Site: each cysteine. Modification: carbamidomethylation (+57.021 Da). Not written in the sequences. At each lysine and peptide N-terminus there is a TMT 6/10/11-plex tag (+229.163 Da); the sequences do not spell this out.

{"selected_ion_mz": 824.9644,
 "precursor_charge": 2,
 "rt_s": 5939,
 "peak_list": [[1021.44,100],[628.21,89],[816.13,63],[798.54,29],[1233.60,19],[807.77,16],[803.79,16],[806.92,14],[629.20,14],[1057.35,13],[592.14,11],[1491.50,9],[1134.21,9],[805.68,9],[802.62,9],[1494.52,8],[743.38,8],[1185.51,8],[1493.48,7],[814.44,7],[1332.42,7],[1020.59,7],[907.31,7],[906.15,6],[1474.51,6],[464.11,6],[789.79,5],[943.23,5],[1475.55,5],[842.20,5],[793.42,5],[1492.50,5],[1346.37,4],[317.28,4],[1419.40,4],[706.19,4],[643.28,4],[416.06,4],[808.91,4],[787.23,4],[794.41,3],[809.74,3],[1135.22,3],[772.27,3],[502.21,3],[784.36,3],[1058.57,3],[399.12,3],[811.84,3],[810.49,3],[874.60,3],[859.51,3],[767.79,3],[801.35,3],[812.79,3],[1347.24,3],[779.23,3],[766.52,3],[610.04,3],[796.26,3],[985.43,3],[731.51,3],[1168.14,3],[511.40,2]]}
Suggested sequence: SFQNTVDLVIQR
How sure: 0.99
Other possibilities: none in contention
Chemical formula: C70[13C]4H122N19[15N]O22
Explained intensity: 63%
Bonds covered: 11 of 11
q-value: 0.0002
From protein: Leucine-rich repeat-containing protein 7 (Lrrc7, Q80TE7)
Location: 1475-1486
Species: Mus musculus
Measured neutral mass: 1647.914 Da
Residues the ladder does not order: none
Fragment assignments: 416.06 = y3, 628.21 = y5, 743.38 = y6, 842.20 = y7, 943.23 = y8, 1057.35 = y9, 1185.51 = y10, 1332.42 = y11, 464.11 = b2, 592.14 = b3, 706.19 = b4, 906.15 = b6, 1021.44 = b7, 1134.21 = b8, 1233.60 = b9, 1346.37 = b10, 1474.51 = b11, 399.12 = y3-NH3, 779.23 = a5, 816.13 = parent-H2O²⁺, 629.20 = y5 iso1, 1135.22 = b8 iso1, 1347.24 = b10 iso1, 1475.55 = b11 iso1

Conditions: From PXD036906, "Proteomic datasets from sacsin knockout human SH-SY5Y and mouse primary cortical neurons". Species sampled: Mus musculus. Cleaved with trypsin. For these spectra the fragmentation method was CID. Fragment m/z values are accurate only to about 0.5.